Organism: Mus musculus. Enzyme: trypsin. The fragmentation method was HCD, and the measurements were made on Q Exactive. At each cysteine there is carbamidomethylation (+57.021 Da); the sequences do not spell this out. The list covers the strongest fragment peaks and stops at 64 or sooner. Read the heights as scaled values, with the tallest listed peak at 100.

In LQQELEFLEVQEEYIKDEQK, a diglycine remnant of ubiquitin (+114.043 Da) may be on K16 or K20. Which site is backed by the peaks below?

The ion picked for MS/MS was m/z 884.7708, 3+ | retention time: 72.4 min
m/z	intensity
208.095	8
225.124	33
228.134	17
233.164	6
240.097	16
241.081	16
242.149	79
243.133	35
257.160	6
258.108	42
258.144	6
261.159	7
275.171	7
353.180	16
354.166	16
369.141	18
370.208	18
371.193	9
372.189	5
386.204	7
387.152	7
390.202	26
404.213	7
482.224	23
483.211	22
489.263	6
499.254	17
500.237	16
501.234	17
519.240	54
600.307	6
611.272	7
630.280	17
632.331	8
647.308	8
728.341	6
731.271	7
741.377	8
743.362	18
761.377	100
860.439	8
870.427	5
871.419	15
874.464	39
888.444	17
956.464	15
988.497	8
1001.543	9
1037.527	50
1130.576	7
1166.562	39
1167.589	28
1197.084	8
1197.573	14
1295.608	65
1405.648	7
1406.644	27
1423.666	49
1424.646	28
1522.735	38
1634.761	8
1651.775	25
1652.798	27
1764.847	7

The evidence from y2 at 275.171, y3 at 404.213 and y4 at 519.240 fits K16 and not K20. It sits on K16: LQQELEFLEVQEEYIK(gg)DEQK.

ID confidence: 99%
Annotated peaks: [(275.171, "y2"), (404.213, "y3"), (519.240, "y4"), (761.377, "y5"), (874.464, "y6"), (1037.527, "y7"), (1166.562, "y8"), (1295.608, "y9"), (1423.666, "y10"), (1522.735, "y11"), (1651.775, "y12"), (1764.847, "y13"), (956.464, "y14++"), (242.149, "b2"), (370.208, "b3"), (499.254, "b4"), (741.377, "b6"), (888.444, "b7"), (1130.576, "b9"), (257.160, "y2-H2O"), (258.144, "y2-NH3"), (386.204, "y3-H2O"), (501.234, "y4-H2O"), (743.362, "y5-H2O"), (372.189, "y5-H2O++"), (1405.648, "y10-H2O"), (1406.644, "y10-NH3"), (1634.761, "y12-NH3"), (1197.084, "y18-H2O++"), (1197.573, "y18-NH3++"), (225.124, "b2-NH3"), (353.180, "b3-NH3"), (482.224, "b4-NH3"), (870.427, "b7-H2O"), (871.419, "b7-NH3"), (228.134, "internal VQ"), (233.164, "internal FL-CO"), (240.097, "internal QE-H2O"), (243.133, "internal EL"), (258.108, "internal QE"), (261.159, "internal FL"), (369.141, "internal QEE-H2O"), (371.193, "internal QEL"), (387.152, "internal QEE"), (390.202, "internal LEF"), (500.237, "internal QELE")]